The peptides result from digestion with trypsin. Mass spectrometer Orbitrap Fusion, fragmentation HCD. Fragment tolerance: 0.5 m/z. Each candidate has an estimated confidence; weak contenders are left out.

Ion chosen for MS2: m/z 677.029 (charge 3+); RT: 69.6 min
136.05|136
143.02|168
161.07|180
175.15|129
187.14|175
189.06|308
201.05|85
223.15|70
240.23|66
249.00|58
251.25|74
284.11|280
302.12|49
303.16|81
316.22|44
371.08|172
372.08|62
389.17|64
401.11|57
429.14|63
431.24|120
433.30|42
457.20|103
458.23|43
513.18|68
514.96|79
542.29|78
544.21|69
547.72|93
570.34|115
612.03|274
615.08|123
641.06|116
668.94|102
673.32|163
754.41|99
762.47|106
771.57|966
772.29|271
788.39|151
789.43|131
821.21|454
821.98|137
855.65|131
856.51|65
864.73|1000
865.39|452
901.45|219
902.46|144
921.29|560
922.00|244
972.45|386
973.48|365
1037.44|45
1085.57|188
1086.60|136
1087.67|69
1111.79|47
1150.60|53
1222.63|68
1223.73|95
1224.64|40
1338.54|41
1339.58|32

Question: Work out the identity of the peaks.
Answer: 175.15 (y1) | 303.16 (y2) | 431.24 (y3) | 544.21 (y4) | 673.32 (y5) | 788.39 (y6) | 901.45 (y7) | 972.45 (y8) | 1085.57 (y9) | 1222.63 (y10) | 612.03 (y10^2) | 771.57 (y13^2) | 821.21 (y14^2) | 547.72 (y14^3) | 864.73 (y15^2) | 921.29 (y16^2) | 189.06 (b2) | 302.12 (b3) | 389.17 (b4) | 762.47 (y13-H2O^2) | 284.11 (b3-H2O) | 371.08 (b4-H2O) | 1338.54 (b13-H2O) | 161.07 (a2) | 372.08 (b4-H2O+i) | 902.46 (y7+i) | 1086.60 (y9+i) | 1339.58 (b13-H2O+i)

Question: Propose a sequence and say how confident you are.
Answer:
1) STLSVGFDHLALDEIKQR [99%]